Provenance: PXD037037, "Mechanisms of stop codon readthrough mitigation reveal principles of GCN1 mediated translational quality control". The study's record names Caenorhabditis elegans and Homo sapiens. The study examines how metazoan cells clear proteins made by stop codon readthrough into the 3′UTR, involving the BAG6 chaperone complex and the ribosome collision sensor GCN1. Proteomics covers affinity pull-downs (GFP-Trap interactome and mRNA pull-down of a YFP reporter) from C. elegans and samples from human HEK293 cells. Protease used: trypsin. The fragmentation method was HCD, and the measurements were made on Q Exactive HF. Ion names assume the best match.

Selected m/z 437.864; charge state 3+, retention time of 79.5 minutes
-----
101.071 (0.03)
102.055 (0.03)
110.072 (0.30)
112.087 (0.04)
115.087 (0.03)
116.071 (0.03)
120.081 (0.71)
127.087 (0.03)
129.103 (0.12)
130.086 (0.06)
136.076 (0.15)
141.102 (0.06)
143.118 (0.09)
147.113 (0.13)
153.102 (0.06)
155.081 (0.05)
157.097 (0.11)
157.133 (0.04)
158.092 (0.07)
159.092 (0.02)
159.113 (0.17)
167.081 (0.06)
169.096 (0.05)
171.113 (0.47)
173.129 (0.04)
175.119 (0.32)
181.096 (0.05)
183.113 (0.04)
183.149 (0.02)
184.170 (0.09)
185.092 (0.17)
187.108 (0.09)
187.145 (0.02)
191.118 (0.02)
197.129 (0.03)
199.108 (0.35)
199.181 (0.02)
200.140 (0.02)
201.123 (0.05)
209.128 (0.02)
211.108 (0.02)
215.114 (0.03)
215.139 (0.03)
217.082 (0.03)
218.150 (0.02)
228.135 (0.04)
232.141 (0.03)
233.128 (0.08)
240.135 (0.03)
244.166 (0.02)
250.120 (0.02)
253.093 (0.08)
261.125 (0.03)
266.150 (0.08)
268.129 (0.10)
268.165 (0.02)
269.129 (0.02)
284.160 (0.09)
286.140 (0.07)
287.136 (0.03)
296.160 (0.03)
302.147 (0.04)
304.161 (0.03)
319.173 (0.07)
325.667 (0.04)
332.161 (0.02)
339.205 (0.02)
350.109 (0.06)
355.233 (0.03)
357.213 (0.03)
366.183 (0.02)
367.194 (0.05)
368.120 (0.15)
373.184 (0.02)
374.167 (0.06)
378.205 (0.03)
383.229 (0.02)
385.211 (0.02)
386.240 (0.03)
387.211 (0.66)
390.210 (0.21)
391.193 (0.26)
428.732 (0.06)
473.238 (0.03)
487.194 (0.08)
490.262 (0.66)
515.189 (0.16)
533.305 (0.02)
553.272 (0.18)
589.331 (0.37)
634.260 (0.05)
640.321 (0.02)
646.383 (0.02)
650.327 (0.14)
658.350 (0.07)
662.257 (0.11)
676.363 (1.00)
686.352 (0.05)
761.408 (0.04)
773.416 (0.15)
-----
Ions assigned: 175.119: y1+ +R, 232.141: y2+ +G, 319.173: y3+ +S, 390.210: y4+ +A, 553.272: y5+ +Y, 650.327: y6+ +P, 325.667: y6++, 253.093: b2+ +HD, 368.120: b3+ +D, 515.189: b4+ +F, 662.257: b5+ +F, 158.092: y1-NH3+, 215.114: y2-NH3+, 302.147: y3-NH3+, 373.184: y4-NH3+, 350.109: b3-H2O+, 487.194: a4+, 634.260: a5+, 332.161: int. PYA, 110.072: imm. H, 112.087: imm. R-NH3, 120.081: imm. F, 136.076: imm. Y
Candidates:
#1 HDDFFPYASGR, very high
PTMs: none
Theoretical neutral mass: 1310.5680 Da
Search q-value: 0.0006
Source protein: Alpha-mannosidase (aman-1, Q20829)
Protein's organism: Caenorhabditis elegans
Order taken from the database: H1-D2